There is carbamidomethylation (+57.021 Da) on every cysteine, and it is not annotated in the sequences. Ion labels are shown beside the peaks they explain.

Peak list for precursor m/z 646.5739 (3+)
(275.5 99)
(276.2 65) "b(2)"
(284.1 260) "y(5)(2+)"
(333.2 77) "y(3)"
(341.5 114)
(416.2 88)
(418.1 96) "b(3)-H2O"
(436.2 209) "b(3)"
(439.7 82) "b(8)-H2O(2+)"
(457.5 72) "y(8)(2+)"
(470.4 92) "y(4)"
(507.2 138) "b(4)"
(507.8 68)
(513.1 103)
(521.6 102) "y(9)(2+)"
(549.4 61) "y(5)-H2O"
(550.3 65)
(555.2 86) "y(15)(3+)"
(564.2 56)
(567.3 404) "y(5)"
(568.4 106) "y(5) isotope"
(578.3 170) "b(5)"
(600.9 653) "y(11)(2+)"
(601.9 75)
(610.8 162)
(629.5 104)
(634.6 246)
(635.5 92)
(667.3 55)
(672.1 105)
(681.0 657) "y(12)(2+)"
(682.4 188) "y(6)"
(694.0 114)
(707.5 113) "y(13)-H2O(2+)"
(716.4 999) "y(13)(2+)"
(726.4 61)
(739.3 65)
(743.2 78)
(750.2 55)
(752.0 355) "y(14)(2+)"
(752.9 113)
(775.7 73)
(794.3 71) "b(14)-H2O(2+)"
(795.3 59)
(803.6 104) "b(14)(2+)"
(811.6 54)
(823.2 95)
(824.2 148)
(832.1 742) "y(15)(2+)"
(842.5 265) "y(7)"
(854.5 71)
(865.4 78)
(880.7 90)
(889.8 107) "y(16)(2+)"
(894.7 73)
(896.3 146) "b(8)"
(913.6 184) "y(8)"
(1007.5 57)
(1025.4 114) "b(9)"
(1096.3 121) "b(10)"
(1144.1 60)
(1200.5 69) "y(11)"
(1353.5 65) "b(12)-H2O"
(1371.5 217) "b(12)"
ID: CDCAACGTEACDPHTGR, probability 99%
Chemical formula: C71H112N26O30S4 | Calculated monoisotopic mass: 1936.6921 Da | Precursor mass error: +4.0 ppm | Intensity explained: 72% | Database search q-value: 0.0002 | Neutral mass: 1936.700 Da

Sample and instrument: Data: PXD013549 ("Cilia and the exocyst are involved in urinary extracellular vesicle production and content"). Species sampled: Canis lupus familiaris. Sample conditions: strain: MDCK; material: extracellular vesicles from conditioned medium; medium: MEM with 5% exosome-depleted FBS; extract: ultracentrifugation pellet, tryptic digest. The proteins underwent trypsin digestion. Tandem mass spectra were obtained on LTQ Orbitrap Elite. Low-resolution MS/MS; allow 0.5 m/z on fragment masses.